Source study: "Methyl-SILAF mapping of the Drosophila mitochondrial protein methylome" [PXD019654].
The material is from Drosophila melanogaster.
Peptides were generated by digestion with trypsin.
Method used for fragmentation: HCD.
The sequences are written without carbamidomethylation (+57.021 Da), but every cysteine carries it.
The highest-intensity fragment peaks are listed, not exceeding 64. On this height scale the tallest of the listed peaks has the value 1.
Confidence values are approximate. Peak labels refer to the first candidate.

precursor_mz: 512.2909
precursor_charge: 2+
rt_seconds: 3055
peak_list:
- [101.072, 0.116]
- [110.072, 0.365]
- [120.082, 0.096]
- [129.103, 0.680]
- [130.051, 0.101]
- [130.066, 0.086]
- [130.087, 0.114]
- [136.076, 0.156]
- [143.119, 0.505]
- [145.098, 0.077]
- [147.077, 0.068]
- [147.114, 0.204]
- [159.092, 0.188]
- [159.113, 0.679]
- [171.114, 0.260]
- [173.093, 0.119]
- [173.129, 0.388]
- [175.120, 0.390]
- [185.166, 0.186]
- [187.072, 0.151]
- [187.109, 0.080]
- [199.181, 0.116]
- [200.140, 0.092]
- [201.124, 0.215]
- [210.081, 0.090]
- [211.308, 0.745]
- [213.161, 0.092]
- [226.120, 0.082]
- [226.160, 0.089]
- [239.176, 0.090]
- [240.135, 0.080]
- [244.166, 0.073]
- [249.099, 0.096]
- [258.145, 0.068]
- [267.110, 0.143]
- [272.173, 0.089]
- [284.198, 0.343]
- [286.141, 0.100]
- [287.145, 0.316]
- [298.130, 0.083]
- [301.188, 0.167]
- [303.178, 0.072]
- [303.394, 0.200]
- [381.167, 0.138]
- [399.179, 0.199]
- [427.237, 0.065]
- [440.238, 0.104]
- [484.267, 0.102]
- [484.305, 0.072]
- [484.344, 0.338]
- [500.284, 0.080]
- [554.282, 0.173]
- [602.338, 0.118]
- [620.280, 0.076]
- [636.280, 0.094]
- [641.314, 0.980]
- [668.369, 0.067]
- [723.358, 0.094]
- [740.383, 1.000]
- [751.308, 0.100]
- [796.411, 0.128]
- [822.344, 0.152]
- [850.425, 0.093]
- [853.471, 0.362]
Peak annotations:
175.120  y1 +R
303.178  y3 +GA
440.238  y4 +H
554.282  y5 +N
641.314  y6 +S
740.383  y7 +V
853.471  y8 +I
427.237  y8++
171.114  b2 +GL
284.198  b3 +I
723.358  y7-NH3
143.119  a2
110.072  Imm-H
Assignment: GLIVSNHGAR [0.99]
Mods: none; Formula: C43H74N16O13; Calculated monoisotopic mass: 1022.5621 Da; Bonds covered: 7 of 9; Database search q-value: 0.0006; Peptide ends: one end was not made by the enzyme; Stretches of unproven order: G1-L2, G8-A9